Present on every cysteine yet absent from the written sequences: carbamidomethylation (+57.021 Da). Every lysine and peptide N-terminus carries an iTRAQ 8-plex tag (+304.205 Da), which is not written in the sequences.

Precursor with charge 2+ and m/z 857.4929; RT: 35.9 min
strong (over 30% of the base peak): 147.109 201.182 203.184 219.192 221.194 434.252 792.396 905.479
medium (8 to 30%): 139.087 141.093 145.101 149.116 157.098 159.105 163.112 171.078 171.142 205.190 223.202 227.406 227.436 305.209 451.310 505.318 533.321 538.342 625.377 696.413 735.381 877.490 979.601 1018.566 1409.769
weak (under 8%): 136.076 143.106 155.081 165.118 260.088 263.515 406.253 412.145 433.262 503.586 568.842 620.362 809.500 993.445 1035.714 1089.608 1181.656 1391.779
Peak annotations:
451.310  y1
538.342  y2
625.377  y3
696.413  y4
809.500  y5
979.601  y7
1181.656  y9
434.252  b1
533.321  b2
735.381  b4
792.396  b5
905.479  b6
1018.566  b7
1089.608  b8
406.253  a1
505.318  a2
877.490  a6
260.088  internal-SDG
305.209  cleaved tag
Candidates, best first:
1) EVSDGLLASSK (confident)
Formula: C60[13C]14H128N18[15N]2O25 | Bond coverage: 9 of 10 | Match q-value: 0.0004 | Precursor neutral mass: 1712.971 Da | Order not shown by the fragments: S3-D4

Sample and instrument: Sample from Capra hircus. The sample: strain: Anhui white goat; material: ovary; itraq mix: prepubertal and pubertal ovaries. Proteolysis was carried out with trypsin. For these measurements the instrument was Q Exactive HF.